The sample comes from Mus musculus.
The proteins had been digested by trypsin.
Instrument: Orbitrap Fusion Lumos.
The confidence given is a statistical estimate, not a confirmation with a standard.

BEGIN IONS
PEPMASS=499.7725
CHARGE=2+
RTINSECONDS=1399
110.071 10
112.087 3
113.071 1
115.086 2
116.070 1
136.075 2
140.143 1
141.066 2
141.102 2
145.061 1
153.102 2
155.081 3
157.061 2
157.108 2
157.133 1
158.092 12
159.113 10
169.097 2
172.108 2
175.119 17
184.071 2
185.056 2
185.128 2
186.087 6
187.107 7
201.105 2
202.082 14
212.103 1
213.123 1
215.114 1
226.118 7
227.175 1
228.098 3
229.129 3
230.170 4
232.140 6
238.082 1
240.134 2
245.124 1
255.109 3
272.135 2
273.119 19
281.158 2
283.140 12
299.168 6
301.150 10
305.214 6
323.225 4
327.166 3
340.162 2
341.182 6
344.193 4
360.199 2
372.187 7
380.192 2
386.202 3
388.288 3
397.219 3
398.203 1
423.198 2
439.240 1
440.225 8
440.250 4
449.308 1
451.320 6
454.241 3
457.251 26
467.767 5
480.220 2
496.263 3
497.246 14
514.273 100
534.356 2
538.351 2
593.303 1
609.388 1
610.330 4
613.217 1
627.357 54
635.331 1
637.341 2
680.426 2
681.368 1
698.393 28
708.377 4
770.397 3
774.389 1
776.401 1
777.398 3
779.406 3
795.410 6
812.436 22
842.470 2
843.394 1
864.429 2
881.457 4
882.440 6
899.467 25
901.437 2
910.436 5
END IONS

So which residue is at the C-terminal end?
Arginine, written R.

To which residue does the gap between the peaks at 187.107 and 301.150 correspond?
The gap equals 114.043 and corresponds to asparagine (N), which has a residue mass of 114.043.

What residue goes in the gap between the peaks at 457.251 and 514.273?
It works out to 57.022, which fits glycine (G) (residue mass 57.021).

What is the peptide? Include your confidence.
  VSNALGPQGR	very strong, 99%

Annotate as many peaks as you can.
Imm-R-NH3 = 112.09 | internal-GP = 155.08 | y1-H2O+ = 157.11 | internal-AL-CO = 157.13 | y1-NH3+ = 158.09 | a2+ = 159.11 | b2-H2O+ = 169.10 | y1+ = 175.12 | internal-SN-H2O = 184.07 | internal-AL = 185.13 | internal-NA = 186.09 | b2+ = 187.11 | internal-SN = 202.08 | y2-NH3+ = 215.11 | internal-PQ = 226.12 | y2+ = 232.14 | internal-SNA-H2O = 255.11 | internal-SNA = 273.12 | b3-H2O+ = 283.14 | internal-NAL = 299.17 | b3+ = 301.15 | internal-GPQG = 340.16 | a4+ = 344.19 | y3+ = 360.20 | b4+ = 372.19 | internal-SNAL = 386.20 | y4-H2O+ = 439.24 | y4-NH3+ = 440.23 | y4+ = 457.25 | y5-NH3+ = 497.25 | y5+ = 514.27 | y6-NH3+ = 610.33 | y6+ = 627.36 | y7-NH3+ = 681.37 | y7+ = 698.39 | y8-NH3+ = 795.41 | y8+ = 812.44 | y9-H2O+ = 881.46 | y9-NH3+ = 882.44 | y9+ = 899.47

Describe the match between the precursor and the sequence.
Against the calculated m/z of 499.7725, the error is 0.0 ppm.

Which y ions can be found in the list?
y1, y2, y3, y4, y5, y6, y7, y8 and y9.

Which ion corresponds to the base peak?
What appears at m/z 514.273 is y5+, namely the last 5 residues (GPQGR), charge 1+.

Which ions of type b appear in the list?
b2, b3 and b4.